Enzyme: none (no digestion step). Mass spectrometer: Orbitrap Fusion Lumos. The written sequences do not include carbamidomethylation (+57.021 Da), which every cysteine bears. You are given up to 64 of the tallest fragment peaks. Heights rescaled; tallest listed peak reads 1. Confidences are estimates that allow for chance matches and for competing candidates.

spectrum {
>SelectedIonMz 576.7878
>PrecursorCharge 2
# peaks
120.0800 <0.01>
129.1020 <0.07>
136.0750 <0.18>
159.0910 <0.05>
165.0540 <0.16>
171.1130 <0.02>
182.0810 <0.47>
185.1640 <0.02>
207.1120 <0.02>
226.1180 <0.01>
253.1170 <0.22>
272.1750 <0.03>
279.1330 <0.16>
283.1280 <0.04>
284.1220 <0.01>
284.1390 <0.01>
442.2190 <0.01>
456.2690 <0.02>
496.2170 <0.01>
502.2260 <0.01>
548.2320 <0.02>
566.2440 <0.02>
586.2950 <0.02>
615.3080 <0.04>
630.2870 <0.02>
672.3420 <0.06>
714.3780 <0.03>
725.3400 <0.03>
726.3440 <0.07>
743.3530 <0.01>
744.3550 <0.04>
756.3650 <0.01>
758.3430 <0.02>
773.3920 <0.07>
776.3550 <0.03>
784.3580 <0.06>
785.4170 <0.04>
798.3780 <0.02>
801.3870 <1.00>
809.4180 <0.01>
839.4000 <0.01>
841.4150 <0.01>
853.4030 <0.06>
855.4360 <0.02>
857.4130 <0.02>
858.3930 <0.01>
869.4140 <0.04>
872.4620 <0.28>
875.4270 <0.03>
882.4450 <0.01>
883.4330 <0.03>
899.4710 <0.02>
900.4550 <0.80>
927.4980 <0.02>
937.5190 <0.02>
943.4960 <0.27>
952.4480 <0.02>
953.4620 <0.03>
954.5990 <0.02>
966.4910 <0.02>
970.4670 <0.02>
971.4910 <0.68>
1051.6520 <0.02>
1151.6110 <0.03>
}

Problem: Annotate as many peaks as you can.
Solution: 182.08 y1; 253.12 y2; 853.40 y7; 966.49 y8; 456.27 b3; 672.34 b5; 801.39 b6; 900.46 b7; 971.49 b8; 784.36 b6-NH3; 882.45 b7-H2O; 883.43 b7-NH3; 442.22 b7-NH3++; 272.18 a2; 773.39 a6; 872.46 a7; 943.50 a8; 171.11 int. VA; 502.23 int. RSEE; 136.08 imm Y; 159.09 imm W

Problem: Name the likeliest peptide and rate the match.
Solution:
  WIRSEEVAY (0.99)

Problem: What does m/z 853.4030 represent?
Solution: Identity of m/z 853.4030: y7 - the last 7 residues (RSEEVAY), charge 1+.